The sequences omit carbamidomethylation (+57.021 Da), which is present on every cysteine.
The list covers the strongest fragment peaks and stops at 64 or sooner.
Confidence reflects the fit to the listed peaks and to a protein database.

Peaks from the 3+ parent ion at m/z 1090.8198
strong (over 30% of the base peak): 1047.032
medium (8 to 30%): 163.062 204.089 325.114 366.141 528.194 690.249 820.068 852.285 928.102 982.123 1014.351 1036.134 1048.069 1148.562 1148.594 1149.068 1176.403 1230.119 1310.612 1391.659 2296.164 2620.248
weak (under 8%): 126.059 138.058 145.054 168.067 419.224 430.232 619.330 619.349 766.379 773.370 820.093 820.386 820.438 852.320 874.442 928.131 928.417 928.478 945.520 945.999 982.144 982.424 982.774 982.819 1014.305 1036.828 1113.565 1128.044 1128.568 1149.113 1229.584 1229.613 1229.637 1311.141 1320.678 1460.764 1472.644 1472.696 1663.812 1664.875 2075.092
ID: unassigned
Observed mass: 3269.438 Da

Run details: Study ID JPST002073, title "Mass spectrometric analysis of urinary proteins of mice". In terms of species, the sample is from Mus musculus. The study identifies urinary proteins that rise when proximal tubular endocytic uptake via megalin is lost. Urine from conditional megalin knockout mice was compared with control mice, and urine from cilastatin-treated C57BL/6J mice with vehicle-treated mice, with four mice per group and two injections per sample. The enzyme used for digestion was trypsin. Instrument of acquisition: TripleTOF 5600.